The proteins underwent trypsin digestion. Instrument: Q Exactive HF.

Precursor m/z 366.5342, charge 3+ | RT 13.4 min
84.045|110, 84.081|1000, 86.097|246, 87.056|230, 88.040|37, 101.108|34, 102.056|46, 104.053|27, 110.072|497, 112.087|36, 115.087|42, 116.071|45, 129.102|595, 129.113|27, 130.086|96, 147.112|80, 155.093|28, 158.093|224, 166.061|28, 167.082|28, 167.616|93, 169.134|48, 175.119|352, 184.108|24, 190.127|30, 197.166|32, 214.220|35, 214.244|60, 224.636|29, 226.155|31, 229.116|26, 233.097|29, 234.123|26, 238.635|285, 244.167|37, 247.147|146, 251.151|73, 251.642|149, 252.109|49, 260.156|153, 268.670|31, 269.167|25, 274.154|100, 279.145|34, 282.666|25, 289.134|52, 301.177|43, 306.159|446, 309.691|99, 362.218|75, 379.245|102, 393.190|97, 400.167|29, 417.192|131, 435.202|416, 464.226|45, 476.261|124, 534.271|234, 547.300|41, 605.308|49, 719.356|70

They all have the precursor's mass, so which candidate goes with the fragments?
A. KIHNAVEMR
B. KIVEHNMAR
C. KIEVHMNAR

A
Matched b and y fragment ions: 10 for A, 1 for B and 1 for C.

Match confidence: 0.99
Fragment assignments: y1 = 175.119 | y2 = 306.159 | y3 = 435.202 | y4 = 534.271 | y5 = 605.308 | y6 = 719.356 | b3 = 379.245 | b3²⁺ = 190.127 | b4²⁺ = 247.147 | b5²⁺ = 282.666 | y1-NH3 = 158.093 | y2-NH3 = 289.134 | y3-H2O = 417.192 | b3-NH3 = 362.218 | b4-NH3 = 476.261 | b4-NH3²⁺ = 238.635 | b5-NH3 = 547.300 | b5-NH3²⁺ = 274.154 | a1 = 101.108 | int(IH) = 251.151 | int(HN) = 252.109 | E-H2O immonium = 84.045 | K-NH3 immonium = 84.081 | L/I immonium = 86.097 | N immonium = 87.056 | E immonium = 102.056 | M immonium = 104.053 | H immonium = 110.072 | R-NH3 immonium = 112.087 | R immonium = 129.113